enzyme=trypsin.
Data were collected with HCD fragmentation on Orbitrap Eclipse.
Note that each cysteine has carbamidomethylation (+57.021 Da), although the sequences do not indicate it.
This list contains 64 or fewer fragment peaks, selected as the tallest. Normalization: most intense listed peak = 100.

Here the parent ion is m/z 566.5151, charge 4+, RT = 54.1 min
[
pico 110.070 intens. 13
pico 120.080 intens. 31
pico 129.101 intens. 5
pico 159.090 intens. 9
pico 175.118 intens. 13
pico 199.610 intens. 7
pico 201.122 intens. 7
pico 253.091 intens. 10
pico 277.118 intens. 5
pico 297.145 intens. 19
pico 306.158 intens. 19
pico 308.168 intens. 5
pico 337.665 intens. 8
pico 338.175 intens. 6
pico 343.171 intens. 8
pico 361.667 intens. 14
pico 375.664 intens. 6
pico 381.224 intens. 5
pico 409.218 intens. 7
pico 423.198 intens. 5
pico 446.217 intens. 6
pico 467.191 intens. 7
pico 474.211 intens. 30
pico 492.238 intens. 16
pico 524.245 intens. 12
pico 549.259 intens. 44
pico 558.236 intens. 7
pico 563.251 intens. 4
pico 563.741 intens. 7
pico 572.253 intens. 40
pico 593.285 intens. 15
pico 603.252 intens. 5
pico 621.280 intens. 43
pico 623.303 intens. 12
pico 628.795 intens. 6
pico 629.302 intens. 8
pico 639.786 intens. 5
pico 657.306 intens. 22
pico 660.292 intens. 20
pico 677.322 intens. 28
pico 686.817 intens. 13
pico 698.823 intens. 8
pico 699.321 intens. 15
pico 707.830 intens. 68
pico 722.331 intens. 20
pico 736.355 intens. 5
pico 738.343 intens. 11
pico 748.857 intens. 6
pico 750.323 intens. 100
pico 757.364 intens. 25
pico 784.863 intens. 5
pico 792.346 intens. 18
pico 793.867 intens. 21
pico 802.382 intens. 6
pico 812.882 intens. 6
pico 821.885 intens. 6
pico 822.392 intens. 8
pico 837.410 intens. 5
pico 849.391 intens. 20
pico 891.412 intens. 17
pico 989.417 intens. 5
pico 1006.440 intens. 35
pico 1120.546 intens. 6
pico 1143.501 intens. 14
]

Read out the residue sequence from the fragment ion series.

Precursor (4+) at m/z 566.5151: neutral mass 2262.031 Da.

y ions, from the C-terminus, starting at water plus a proton (19.018):
y1 175.118: +156.100 = R
y2 306.158: +131.040 = M
y3 492.238: +186.080 = W
y4 549.259: +57.021 = G
y5 677.322: +128.063 = Q
y6 792.346: +115.024 = D
y7 891.412: +99.066 = V
y8 1006.440: +115.028 = D
y9 1143.501: +137.061 = H
From the end of the y ladder to the whole peptide (MH+): 1119.54 = a gap, left open

b series, N-terminal residue first, counted from a proton (1.007):
b ion 343.171: +342.164 = tentatively R + W, order unknown
b ion 474.211: +131.040 = M
b ion 621.280: +147.069 = F
b ion 750.323: +129.043 = E
b ion 849.391: +99.068 = V
b ion 1120.546: +271.155 = a gap, left open

What the steps support is {342.164}MFEV{271.155}HDVDQGWMR; they leave the rest open.

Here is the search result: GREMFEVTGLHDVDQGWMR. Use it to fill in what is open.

342.164 Da is GRE, whose residues add up to 342.165.
271.155 Da is TGL, whose residues add up to 271.153.
The peptide's calculated mass is 2262.031 Da.

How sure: firm, 99%
Explained peaks: {"y1 +R": 175.118, "y2 +M": 306.158, "y3 +W": 492.238, "y4 +G": 549.259, "y5 +Q": 677.322, "y6 +D": 792.346, "y7 +V": 891.412, "y8 +D": 1006.440, "y9 +H": 1143.501, "y9++": 572.253, "y10++ +L": 628.795, "y11++ +G": 657.306, "y12++ +T": 707.830, "y13++ +V": 757.364, "y14++ +E": 821.885, "b3 +GRE": 343.171, "b4 +M": 474.211, "b5 +F": 621.280, "b6 +E": 750.323, "b6++": 375.664, "b7 +V": 849.391, "b10 +TGL": 1120.546, "b11++ +H": 629.302, "b12++ +D": 686.817, "b13++ +V": 736.355, "b14++ +D": 793.867, "y5-NH3": 660.292, "y8-NH3": 989.417, "y9-H2O++": 563.251, "y9-NH3++": 563.741, "y12-H2O++": 698.823, "y12-NH3++": 699.321, "y13-NH3++": 748.857, "y14-H2O++": 812.882, "b14-H2O++": 784.863, "a4": 446.217, "a5": 593.285, "a6": 722.331, "int. VT": 201.122, "int. HD": 253.091, "int. FE": 277.118, "int. TGLH": 409.218, "int. GLHD": 423.198, "int. HDVD": 467.191, "imm. H": 110.070, "imm. F": 120.080, "imm. W": 159.090, "y14++ isotope": 822.392}